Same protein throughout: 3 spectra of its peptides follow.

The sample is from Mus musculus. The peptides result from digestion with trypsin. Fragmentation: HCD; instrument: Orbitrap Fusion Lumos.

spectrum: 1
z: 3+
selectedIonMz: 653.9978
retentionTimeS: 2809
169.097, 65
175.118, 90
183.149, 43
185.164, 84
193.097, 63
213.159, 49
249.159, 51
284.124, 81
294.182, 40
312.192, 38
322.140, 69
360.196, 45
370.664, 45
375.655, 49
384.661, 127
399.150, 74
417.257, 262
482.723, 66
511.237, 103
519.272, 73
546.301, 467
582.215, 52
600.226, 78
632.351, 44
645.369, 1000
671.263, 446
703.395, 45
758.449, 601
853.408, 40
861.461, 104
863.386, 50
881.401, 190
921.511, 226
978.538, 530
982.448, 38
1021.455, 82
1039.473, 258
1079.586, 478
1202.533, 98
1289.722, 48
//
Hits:
1. APADDGGSPITGYLVEK[GG]R, confident, 99%
Fragment matches: y1 (175.118); y2 (417.257); y3 (546.301); y4 (645.369); y5 (758.449); y6 (921.511); y7 (978.538); y8 (1079.586); y10 (1289.722); b2 (169.097); b8 (671.263); b10 (881.401); b11 (982.448); b12 (1039.473); b13 (1202.533); b10-H2O (863.386); b12-H2O (1021.455); a10 (853.408); int. LV-CO (185.164); int. LV (213.159); int. PAD (284.124); int. PIT-H2O (294.182); int. PIT (312.192); int. TGY (322.140); int. PADD (399.150)

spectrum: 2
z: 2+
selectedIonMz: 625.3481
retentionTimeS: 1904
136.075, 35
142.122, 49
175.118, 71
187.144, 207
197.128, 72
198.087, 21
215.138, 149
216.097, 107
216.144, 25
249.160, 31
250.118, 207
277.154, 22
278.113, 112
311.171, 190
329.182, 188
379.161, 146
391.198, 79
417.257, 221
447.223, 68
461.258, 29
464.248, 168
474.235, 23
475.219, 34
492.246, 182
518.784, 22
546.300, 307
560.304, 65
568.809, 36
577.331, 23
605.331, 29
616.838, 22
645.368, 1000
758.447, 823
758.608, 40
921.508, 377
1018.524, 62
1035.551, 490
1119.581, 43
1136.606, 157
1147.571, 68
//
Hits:
1. ITNYIVEK[GG]R, confident, 99%
Fragment matches: y1 (175.118); y2 (417.257); y3 (546.300); y4 (645.368); y5 (758.447); y6 (921.508); y6(2+) (461.258); y7 (1035.551); y8 (1136.606); y8(2+) (568.809); b2 (215.138); b3 (329.182); b4 (492.246); b5 (605.331); y7-NH3 (1018.524); y8-NH3 (1119.581); y8-NH3(2+) (560.304); b2-H2O (197.128); b3-H2O (311.171); b4-H2O (474.235); b4-NH3 (475.219); a2 (187.144); a4 (464.248); a5 (577.331); precursor-NH3(2+) (616.838); int. TN-H2O (198.087); int. TN (216.097); int. YI-CO (249.160); int. NY-CO (250.118); int. YI (277.154); int. NY (278.113); int. TNY (379.161); int. NYI (391.198); Y immonium (136.075)

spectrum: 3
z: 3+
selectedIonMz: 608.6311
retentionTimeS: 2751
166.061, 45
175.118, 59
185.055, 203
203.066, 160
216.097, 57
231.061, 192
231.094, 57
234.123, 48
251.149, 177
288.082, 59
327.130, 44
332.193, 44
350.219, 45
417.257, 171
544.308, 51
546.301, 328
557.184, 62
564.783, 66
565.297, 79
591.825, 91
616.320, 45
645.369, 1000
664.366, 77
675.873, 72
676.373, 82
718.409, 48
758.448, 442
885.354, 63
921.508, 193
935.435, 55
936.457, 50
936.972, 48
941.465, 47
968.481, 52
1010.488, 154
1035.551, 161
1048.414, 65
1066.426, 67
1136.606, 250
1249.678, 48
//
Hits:
1. DDGGTEITNYIVEK[GG]R, confident, 99%
Fragment matches: y1 (175.118); y2 (417.257); y3 (546.301); y4 (645.369); y5 (758.448); y6 (921.508); y7 (1035.551); y8 (1136.606); y9 (1249.678); b2 (231.061); b3 (288.082); b10 (1066.426); b6-H2O (557.184); b9-H2O (885.354); b10-H2O (1048.414); a2 (203.066); int. TN (216.097)

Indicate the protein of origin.
Titin (Ttn, A2ASS6).